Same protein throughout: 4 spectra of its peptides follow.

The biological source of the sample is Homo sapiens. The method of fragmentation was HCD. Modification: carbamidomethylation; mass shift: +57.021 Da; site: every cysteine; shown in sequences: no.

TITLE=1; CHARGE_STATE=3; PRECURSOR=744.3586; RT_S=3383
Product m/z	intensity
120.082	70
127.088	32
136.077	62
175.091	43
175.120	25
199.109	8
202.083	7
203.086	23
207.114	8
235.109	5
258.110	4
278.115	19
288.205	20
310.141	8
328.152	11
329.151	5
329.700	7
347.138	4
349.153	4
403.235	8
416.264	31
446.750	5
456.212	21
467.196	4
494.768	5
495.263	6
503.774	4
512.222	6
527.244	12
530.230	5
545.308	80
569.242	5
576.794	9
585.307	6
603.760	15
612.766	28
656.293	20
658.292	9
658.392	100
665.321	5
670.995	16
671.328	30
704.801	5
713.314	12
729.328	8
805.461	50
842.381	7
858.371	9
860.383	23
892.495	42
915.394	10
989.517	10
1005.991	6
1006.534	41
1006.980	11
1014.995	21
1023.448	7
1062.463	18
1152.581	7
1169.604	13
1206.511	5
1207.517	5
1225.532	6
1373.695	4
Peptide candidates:
1. AMPTEQAEGFYNSFLEQLR - 99%
Fragment ions: 175.120 [y1 +R], 288.205 [y2 +L], 416.264 [y3 +Q], 545.308 [y4 +E], 658.392 [y5 +L], 329.700 [y5²⁺], 805.461 [y6 +F], 403.235 [y6²⁺], 892.495 [y7 +S], 446.750 [y7²⁺], 1006.534 [y8 +N], 503.774 [y8²⁺], 1169.604 [y9 +Y], 585.307 [y9²⁺], 1373.695 [y11 +GF], 1014.995 [y17²⁺], 203.086 [b2 +AM], 530.230 [b5 +PTE], 658.292 [b6 +Q], 729.328 [b7 +A], 858.371 [b8 +E], 915.394 [b9 +G], 1062.463 [b10 +F], 1225.532 [b11 +Y], 989.517 [y8-NH3], 494.768 [y8-H2O²⁺], 495.263 [y8-NH3²⁺], 1152.581 [y9-NH3], 576.794 [y9-NH3²⁺], 1005.991 [y17-H2O²⁺], 512.222 [b5-H2O], 1207.517 [b11-H2O], 175.091 [a2], 199.109 [int(PT)], 202.083 [int(NS)], 207.114 [int(SF-CO)], 235.109 [int(SF)], 258.110 [int(EQ)], 278.115 [int(YN)], 310.141 [int(PTE-H2O)], 328.152 [int(PTE)], 349.153 [int(NSF)], 456.212 [int(PTEQ)], 656.293 [int(PTEQAE)], 120.082 [Imm-F], 136.077 [Imm-Y]

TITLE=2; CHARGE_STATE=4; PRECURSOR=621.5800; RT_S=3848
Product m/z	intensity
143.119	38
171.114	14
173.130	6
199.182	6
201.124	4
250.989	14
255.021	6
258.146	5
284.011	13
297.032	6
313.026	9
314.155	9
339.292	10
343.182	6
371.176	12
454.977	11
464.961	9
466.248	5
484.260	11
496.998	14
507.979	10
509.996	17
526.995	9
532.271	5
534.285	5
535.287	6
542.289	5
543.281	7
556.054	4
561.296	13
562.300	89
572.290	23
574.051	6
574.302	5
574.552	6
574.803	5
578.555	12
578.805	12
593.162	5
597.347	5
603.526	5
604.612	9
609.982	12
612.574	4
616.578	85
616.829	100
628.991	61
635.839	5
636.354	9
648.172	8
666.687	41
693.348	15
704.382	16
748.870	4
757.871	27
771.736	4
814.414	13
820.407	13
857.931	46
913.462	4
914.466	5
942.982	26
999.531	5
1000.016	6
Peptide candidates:
1. ICVLLGISLEDTQKELEHMVR - 90%
Fragment ions: 542.289 [y4], 913.462 [y7 +ELE], 635.839 [y10²⁺ +TQK], 693.348 [y11²⁺ +D], 757.871 [y12²⁺ +E], 814.414 [y13²⁺ +L], 543.281 [y13³⁺], 857.931 [y14²⁺ +S], 572.290 [y14³⁺], 914.466 [y15²⁺ +I], 609.982 [y15³⁺], 942.982 [y16²⁺ +G], 628.991 [y16³⁺], 999.531 [y17²⁺ +L], 666.687 [y17³⁺], 704.382 [y18³⁺ +L], 748.870 [y12-H2O²⁺], 258.146 [int(GIS)]

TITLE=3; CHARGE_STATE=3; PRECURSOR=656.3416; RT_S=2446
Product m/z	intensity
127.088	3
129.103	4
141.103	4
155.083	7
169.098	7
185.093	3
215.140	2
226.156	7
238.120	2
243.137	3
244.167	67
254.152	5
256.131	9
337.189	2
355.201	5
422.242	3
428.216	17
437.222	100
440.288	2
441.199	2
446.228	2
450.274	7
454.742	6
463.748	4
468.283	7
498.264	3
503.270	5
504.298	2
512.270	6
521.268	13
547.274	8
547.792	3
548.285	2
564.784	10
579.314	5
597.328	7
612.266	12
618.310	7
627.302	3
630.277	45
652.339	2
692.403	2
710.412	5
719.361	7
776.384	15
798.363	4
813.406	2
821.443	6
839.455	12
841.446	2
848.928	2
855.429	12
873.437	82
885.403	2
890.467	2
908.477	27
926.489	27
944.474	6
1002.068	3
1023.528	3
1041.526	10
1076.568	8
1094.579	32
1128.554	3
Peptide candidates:
1. GPVTIELESPAPGTATSDPK - 98%
Fragment ions: 244.167 [y2 +PK], 446.228 [y4 +SD], 547.274 [y5 +T], 618.310 [y6 +A], 719.361 [y7 +T], 776.384 [y8 +G], 873.437 [y9 +P], 437.222 [y9²⁺], 944.474 [y10 +A], 1041.526 [y11 +P], 521.268 [y11²⁺], 1128.554 [y12 +S], 564.784 [y12²⁺], 155.083 [b2 +GP], 254.152 [b3 +V], 355.201 [b4 +T], 468.283 [b5 +I], 597.328 [b6 +E], 710.412 [b7 +L], 839.455 [b8 +E], 926.489 [b9 +S], 1094.579 [b11 +PA], 129.103 [y1-H2O], 428.216 [y4-H2O], 855.429 [y9-H2O], 848.928 [y17-NH3²⁺], 337.189 [b4-H2O], 450.274 [b5-H2O], 579.314 [b6-H2O], 692.403 [b7-H2O], 821.443 [b8-H2O], 908.477 [b9-H2O], 1076.568 [b11-H2O], 127.088 [a2], 226.156 [a3], 440.288 [a5], 141.103 [int(PA-CO)], 169.098 [int(PA)], 185.093 [int(SP)], 215.140 [int(TI)], 238.120 [int(SPA-H2O)], 243.137 [int(IE)], 256.131 [int(SPA)]

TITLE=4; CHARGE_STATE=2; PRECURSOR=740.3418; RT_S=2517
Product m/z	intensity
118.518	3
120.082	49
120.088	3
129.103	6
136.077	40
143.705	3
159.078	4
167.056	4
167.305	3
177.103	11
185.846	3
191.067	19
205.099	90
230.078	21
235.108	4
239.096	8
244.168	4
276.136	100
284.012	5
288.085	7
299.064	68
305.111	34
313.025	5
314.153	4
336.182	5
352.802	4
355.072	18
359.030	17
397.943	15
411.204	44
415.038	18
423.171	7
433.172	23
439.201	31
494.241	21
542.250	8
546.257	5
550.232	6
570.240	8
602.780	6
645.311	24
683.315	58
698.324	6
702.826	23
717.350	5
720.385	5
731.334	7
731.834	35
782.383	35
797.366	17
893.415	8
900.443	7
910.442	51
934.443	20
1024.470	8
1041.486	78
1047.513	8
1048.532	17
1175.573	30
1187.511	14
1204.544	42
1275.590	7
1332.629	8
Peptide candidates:
1. FGAYMQVHIQNDG - 99%
Fragment ions: 191.067 [y2 +DG], 305.111 [y3 +N], 433.172 [y4 +Q], 546.257 [y5 +I], 683.315 [y6 +H], 782.383 [y7 +V], 910.442 [y8 +Q], 1041.486 [y9 +M], 1204.544 [y10 +Y], 602.780 [y10²⁺], 1275.590 [y11 +A], 205.099 [b2 +FG], 276.136 [b3 +A], 439.201 [b4 +Y], 570.240 [b5 +M], 797.366 [b7 +QV], 1047.513 [b9 +HI], 1175.573 [b10 +Q], 645.311 [b11²⁺ +N], 702.826 [b12²⁺ +D], 288.085 [y3-NH3], 893.415 [y8-NH3], 1187.511 [y10-NH3], 177.103 [a2], 411.204 [a4], 542.250 [a5], 731.334 [prec-H2O²⁺], 731.834 [prec-NH3²⁺], 230.078 [int(ND)], 235.108 [int(AY)], 423.171 [int(YMQ)], 120.082 [Imm-F], 136.077 [Imm-Y]

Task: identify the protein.
D-aminoacyl-tRNA deacylase 1 (DTD1, Q8TEA8).

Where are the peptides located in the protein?
ICVLLGISLEDTQKELEHMVR (27-47), AMPTEQAEGFYNSFLEQLR (96-114), FGAYMQVHIQNDG (127-139), GPVTIELESPAPGTATSDPK (139-158).

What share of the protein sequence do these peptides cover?
34% (72 of 209 residues).